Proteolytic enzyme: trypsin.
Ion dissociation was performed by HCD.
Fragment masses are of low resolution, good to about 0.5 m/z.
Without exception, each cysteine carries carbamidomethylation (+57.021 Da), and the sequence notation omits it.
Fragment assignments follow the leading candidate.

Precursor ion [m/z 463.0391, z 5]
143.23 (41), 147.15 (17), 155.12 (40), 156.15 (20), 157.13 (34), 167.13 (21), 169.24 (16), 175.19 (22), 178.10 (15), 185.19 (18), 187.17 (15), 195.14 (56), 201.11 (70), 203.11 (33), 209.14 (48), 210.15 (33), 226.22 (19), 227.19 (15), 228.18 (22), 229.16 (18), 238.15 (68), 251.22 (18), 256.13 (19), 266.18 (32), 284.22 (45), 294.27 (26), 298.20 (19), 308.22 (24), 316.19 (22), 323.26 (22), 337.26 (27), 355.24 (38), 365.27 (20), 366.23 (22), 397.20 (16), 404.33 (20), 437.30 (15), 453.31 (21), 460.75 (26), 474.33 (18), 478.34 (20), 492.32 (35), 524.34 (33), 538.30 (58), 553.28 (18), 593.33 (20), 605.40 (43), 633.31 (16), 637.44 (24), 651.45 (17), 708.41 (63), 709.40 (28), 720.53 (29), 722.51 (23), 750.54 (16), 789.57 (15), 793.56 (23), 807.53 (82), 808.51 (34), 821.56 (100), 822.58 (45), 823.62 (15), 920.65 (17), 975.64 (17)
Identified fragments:
143.23: a2
147.15: y1
228.18: b3
266.18: y2-18
284.22: y2
337.26: y3-18 or a4
355.24: y3
365.27: b4
404.33: y7^2
474.33: y4-18
478.34: b5
492.32: y4
593.33: b6
605.40: y5
708.41: b7
709.40: b7 M+1
720.53: y6
807.53: y7
808.51: y7 M+1
821.56: b8
822.58: b8 M+1
920.65: y8
975.64: b10
Suggested sequence: AVGHLDDLPGTLSDLSDLHAHK
Match confidence: very high
Modified residues: none; Elemental formula: C100H159N29O34; Error: -0.6 ppm; Intensity explained: 43%; Bonds covered: 15 of 21; Residues whose order the peaks leave open: A1-G3, P9-G10, T11-D14